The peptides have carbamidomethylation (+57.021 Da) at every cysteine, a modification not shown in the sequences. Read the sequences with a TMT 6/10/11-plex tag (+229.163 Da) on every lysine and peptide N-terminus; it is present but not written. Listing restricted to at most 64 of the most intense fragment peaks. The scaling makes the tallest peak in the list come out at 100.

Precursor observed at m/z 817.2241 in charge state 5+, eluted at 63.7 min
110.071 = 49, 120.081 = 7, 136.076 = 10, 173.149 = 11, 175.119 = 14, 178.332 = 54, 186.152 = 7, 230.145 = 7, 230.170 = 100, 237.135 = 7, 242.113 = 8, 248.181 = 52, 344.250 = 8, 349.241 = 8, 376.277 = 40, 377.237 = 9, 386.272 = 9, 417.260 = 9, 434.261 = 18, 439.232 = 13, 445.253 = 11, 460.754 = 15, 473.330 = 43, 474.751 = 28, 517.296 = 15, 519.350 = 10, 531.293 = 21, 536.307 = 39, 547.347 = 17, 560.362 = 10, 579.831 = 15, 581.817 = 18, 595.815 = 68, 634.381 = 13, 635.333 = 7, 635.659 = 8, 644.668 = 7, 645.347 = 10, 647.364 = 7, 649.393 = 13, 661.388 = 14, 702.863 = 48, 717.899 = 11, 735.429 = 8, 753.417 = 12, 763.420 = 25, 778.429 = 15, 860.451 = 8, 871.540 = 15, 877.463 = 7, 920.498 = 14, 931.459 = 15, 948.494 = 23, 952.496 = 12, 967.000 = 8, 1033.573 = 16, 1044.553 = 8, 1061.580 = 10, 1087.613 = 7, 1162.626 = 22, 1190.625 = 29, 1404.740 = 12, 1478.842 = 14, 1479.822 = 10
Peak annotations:
376.277: y1+ +K
536.307: y2+ +C
649.393: y3+ +L
778.429: y4+ +E
579.831: b6++
717.899: b8++ +YL
753.417: b9++ +A
644.668: b12+++ +EHC
877.463: b11-H2O++
531.293: a3+
242.113: internal-PGS
445.253: internal-PPLH
110.071: H immonium
136.076: Y immonium
230.170: tag ion
Sequence: EAEKQNYLAEHCPPLHIPGSMSEVQELCK - highly likely
Chemical formula: C169[13C]12H288N43[15N]3O54S3 | Calculated mass: 4081.0680 Da | Cleavages seen: 8 of 28 | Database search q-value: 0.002 | Observed mass: 4081.084 Da

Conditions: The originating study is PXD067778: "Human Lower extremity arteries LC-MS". Material from Homo sapiens was analysed. The study screens proteins in lower extremity arteries from patients with type 2 diabetes and from non-diabetic controls to find therapeutic targets for diabetic vascular complications. Three diabetic and three control artery samples, obtained at amputation, were labelled with a 6-plex TMT and measured together in repeated injections. Sample conditions: material: lower extremity artery. The peptides result from digestion with trypsin. The spectra come from TripleTOF 5600, and fragmentation was by HCD.